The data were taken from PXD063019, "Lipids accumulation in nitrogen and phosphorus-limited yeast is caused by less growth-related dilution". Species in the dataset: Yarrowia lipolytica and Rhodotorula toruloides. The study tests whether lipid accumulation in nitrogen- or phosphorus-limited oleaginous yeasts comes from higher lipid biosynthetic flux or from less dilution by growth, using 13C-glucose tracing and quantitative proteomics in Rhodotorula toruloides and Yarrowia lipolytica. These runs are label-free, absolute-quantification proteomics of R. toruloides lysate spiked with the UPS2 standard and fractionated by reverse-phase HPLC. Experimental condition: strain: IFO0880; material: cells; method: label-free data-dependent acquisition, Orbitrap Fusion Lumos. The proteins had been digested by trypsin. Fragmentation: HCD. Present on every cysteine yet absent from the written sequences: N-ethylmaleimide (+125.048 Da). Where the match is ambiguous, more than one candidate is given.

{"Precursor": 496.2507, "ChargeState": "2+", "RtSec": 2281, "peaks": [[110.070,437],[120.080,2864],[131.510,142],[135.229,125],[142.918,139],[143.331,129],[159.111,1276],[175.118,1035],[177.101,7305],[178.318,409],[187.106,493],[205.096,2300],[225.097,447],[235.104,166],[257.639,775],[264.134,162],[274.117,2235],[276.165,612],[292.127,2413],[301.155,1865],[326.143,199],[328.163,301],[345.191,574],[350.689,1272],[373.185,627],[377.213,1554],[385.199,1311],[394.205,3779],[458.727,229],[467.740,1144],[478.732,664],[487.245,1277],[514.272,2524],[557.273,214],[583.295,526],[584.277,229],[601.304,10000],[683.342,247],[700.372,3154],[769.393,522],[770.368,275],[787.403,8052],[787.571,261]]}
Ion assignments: 175.12 (y1 +R), 276.17 (y2 +T), 377.21 (y3 +T), 514.27 (y4 +H), 257.64 (y4^2+), 601.30 (y5 +S), 301.16 (y5^2+), 700.37 (y6 +V), 350.69 (y6^2+), 787.40 (y7 +S), 394.21 (y7^2+), 467.74 (y8^2+ +F), 205.10 (b2 +GF), 292.13 (b3 +S), 583.30 (y5-H2O), 584.28 (y5-NH3), 683.34 (y6-NH3), 769.39 (y7-H2O), 385.20 (y7-H2O^2+), 274.12 (b3-H2O), 373.19 (b4-H2O), 177.10 (a2), 264.13 (a3), 487.25 (precursor-H2O^2+), 159.11 (int(SV-CO)), 187.11 (int(SV)), 225.10 (int(SH)), 235.10 (int(FS)), 326.14 (int(SHT)), 110.07 (imm H), 120.08 (imm F)
Candidate sequences:
1. GFSVSHTTR, near certain
Modified residues: none
Chemical formula: C42H66N14O14
Theoretical neutral mass: 990.4883 Da
Precursor mass error: -1.5 ppm
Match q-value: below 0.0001
Cleavage: one end was not made by the enzyme